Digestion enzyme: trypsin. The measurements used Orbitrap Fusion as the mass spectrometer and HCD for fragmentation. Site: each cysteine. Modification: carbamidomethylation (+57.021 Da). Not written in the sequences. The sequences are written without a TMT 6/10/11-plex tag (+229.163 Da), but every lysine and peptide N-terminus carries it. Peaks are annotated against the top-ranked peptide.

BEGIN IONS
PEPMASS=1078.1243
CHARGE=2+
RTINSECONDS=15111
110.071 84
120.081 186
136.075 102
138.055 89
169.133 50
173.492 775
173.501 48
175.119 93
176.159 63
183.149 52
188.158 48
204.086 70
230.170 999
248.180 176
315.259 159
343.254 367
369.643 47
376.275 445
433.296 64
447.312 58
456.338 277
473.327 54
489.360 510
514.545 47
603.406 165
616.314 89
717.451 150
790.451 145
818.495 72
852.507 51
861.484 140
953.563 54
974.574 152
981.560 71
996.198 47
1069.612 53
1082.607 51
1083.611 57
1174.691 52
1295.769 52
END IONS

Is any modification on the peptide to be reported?
No modifications to list.

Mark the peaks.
{"120.081": "imm F", "136.075": "imm Y", "230.170": "tag ion", "315.259": "a1", "343.254": "b1", "376.275": "y1", "456.338": "b2", "489.360": "y2", "603.406": "b3", "717.451": "b4", "790.451": "y5", "818.495": "b5", "861.484": "y6", "953.563": "a6", "974.574": "y7", "981.560": "b6", "1069.612": "precursor-17^2", "1082.607": "b7", "1083.611": "b7 isotope", "1174.691": "y9"}

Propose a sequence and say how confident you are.
LLFNTYTVLAGEDLK
Conf.: confident
Also possible: n/a

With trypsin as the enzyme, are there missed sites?
Count: 0.

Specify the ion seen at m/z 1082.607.
The peak at m/z 1082.607 is assigned to b7, which represents the first 7 residues (LLFNTYT), charge 1+.

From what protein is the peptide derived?
Titin (A0A480SN35), residues 16927 to 16941; it is shared, with other genes numbering 19.

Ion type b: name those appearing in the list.
b1, b2, b3, b4, b5, b6 and b7.